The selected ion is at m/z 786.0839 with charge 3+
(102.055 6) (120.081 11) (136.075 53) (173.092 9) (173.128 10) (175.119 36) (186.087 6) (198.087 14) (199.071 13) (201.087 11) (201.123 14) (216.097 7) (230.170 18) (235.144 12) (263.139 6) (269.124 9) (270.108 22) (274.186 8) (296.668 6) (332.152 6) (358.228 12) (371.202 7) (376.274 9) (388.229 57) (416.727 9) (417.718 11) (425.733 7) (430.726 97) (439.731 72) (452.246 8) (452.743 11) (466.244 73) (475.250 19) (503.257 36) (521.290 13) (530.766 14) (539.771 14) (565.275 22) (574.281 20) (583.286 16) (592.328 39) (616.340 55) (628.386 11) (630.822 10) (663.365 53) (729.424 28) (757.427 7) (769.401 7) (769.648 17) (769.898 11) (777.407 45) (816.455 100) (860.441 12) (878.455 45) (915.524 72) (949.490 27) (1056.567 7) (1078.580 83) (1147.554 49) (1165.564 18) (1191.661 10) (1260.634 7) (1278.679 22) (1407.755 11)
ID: (tmt)-QYAANTAESLYVSLLDNVR (99%)
PTMs: a TMT 6/10/11-plex tag on the N-terminus
Calculated monoisotopic mass: 2355.2273 Da
Error: +1.1 ppm
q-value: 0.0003
Protein: S9 family peptidase (D0Y83_13705, A0A5P6NFU6)
Protein's organism: Qipengyuania flava
Residues whose order the peaks leave open: E8-S9
Fragment assignments:
imm(E) 102.055
imm(Y) 136.075
internal TA 173.092
internal SL-CO 173.128
y1 175.119
internal AN 186.087
internal NT-H2O 198.087
internal AE 201.087
internal SL 201.123
internal NT 216.097
whole tag 230.170
internal YV-CO 235.144
internal YV 263.139
y2 274.186
b1 358.228
y3-NH3 371.202
y3 388.229
y4 503.257
b2 521.290
b3 592.328
y5 616.340
b4 663.365
y6 729.424
b5 777.407
y7 816.455
b6-H2O 860.441
b6 878.455
y8 915.524
b7 949.490
y9 1078.580
b9-H2O 1147.554
b9 1165.564
y10 1191.661
b10-H2O 1260.634
y12 1407.755

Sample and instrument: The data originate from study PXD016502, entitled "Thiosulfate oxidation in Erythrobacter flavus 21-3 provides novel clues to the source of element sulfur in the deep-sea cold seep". Sample origin: Qipengyuania flava. The sample: strain: 21-3; genome: CP032228; material: cells; genotype: wild type; medium: 2216E marine broth in artificial seawater. Digested with trypsin. Acquired on Q Exactive Plus with HCD.